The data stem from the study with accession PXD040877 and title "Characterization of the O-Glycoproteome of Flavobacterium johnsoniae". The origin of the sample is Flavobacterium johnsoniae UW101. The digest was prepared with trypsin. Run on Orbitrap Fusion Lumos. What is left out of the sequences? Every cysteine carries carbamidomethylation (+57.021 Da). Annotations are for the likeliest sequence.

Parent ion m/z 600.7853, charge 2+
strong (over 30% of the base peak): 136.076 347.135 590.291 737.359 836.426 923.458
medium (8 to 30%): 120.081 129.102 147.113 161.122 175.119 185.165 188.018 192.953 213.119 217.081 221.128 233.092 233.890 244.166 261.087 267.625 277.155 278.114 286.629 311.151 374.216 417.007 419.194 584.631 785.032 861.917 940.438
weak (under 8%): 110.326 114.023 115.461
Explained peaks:
120.081 → imm F
136.076 → imm Y
175.119 → y1
217.081 → internal TD
261.087 → b2-NH3
278.114 → b2
347.135 → b3-H2O
374.216 → y3
590.291 → y5
737.359 → y6
836.426 → y7
923.458 → y8
ID: YNSVFTDAQR [very high, 99%]
Mods: none | Monoisotopic mass: 1199.5571 Da | Matched intensity: 58% | Bond coverage: 6 of 9 | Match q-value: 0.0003 | From protein: Uncharacterized protein (Fjoh_2067, A5FI73) | Residues: 747-756 | Measured neutral mass: 1199.556 Da | Order not fixed by the main ion series: Y1-N2, T6-D7, A8-Q9